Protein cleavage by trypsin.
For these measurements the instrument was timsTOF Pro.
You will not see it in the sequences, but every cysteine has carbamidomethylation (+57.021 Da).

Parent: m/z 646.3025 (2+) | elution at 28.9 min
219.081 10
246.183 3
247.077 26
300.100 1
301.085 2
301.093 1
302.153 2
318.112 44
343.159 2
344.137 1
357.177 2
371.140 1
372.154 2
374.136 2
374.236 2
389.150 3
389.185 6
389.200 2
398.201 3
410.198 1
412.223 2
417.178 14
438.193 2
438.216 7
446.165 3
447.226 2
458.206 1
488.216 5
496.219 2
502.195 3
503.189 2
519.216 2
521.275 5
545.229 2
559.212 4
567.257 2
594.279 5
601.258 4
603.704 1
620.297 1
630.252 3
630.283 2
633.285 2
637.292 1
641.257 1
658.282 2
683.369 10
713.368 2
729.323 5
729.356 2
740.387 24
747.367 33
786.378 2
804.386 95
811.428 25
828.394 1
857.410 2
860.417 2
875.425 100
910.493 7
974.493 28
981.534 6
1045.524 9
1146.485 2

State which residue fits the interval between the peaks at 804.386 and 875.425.
The spacing of 71.039 matches alanine (A), whose residue mass is 71.037.

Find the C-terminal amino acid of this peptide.
The residue is lysine (K).

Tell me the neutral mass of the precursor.
It comes to 1290.590 Da, via (m/z − 1.00728) × 2.

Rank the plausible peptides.
DMAVAGPEM(+15.99)QVK 0.99

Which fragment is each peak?
875.43 is y8, 804.39 is y7, 318.11 is b3, 747.37 is y6, 974.49 is y9, 247.08 is b2, 811.43 is y8-CH4SO, 740.39 is y7-CH4SO, 417.18 is b4, 683.37 is y6-CH4SO, 219.08 is a2, 1045.52 is y10, 910.49 is y9-CH4SO, 438.22 is y8++, 981.53 is y10-CH4SO, 389.19 is a4, 521.28 is y4, 488.22 is b5, 601.26 is internal-PEM(+15.99)QV, 246.18 is y2, 502.20 is internal-PEM(+15.99)Q, 374.24 is y3, 545.23 is b6, 786.38 is y7-H2O, 729.36 is y6-H2O, 374.14 is internal-PEM(+15.99), 633.29 is y5-NH3, 857.41 is y8-H2O, 302.15 is internal-MAV, 637.29 is p-H2O++, 300.10 is b3-H2O

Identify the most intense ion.
m/z 875.425 is labelled y8, which refers to the last 8 residues (AGPEMQVK), charge 1+.